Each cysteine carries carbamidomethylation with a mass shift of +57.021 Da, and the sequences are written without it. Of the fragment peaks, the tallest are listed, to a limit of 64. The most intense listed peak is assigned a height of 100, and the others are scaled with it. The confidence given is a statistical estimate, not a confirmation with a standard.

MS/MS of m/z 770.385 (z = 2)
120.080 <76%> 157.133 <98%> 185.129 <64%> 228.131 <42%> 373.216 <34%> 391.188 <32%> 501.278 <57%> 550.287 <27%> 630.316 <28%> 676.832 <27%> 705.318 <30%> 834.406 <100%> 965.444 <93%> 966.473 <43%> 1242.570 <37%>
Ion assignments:
373.216 y3
501.278 y5
630.316 y6
834.406 y8
965.444 y9
1242.570 y11
185.129 b2
157.133 a2
228.131 internal LN
120.080 imm(F)
Call: AILNYMGFEAGPTR 99%
Molecular formula: C69H106N18O20S; Calculated mass: 1538.7551 Da; Backbone bonds with an ion: 7 of 13; Protein's organism: Streptococcus pneumoniae; Residues whose order the peaks leave open: A1-I2, N4-Y5, G7-F8, A10-G11, P12-R14

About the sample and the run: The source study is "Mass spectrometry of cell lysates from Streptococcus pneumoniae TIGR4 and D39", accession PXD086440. Organisms in this study: Streptococcus pneumoniae TIGR4 and Streptococcus pneumoniae D39. Proteins were cut into peptides with trypsin. Data were collected on Q Exactive HF.